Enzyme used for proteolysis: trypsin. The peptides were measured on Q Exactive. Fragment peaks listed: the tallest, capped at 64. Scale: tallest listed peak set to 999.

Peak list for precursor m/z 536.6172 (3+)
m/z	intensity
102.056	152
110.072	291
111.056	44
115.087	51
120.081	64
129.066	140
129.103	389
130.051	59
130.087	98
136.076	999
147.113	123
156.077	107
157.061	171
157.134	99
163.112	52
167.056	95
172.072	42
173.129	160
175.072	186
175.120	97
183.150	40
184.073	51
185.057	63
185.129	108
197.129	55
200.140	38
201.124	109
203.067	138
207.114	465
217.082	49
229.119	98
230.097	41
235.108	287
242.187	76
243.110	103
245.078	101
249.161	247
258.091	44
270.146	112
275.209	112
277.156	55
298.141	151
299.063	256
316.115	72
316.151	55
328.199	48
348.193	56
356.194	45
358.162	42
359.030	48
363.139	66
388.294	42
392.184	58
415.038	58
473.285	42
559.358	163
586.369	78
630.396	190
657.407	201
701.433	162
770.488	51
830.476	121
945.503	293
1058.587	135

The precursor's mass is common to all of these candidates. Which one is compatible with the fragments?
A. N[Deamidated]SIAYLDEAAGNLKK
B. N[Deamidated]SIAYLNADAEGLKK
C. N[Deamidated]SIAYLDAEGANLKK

(A)
Ion types: b and y; matched: 11 for A, 7 for B and 9 for C.

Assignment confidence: high
Peaks accounted for: 102.056 imm(E) | 129.103 y1-H2O | 130.087 y1-NH3 | 136.076 imm(Y) | 147.113 y1 | 175.072 a2 | 185.057 b2-H2O | 203.067 b2 | 243.110 AGN internal | 275.209 y2 | 298.141 b3-H2O | 316.115 DEA internal | 316.151 b3 | 348.193 IAY internal | 356.194 AGNL internal | 358.162 LDE internal | 388.294 y3 | 392.184 YLD internal | 559.358 y5 | 630.396 y6 | 701.433 y7 | 830.476 y8 | 945.503 y9 | 1058.587 y10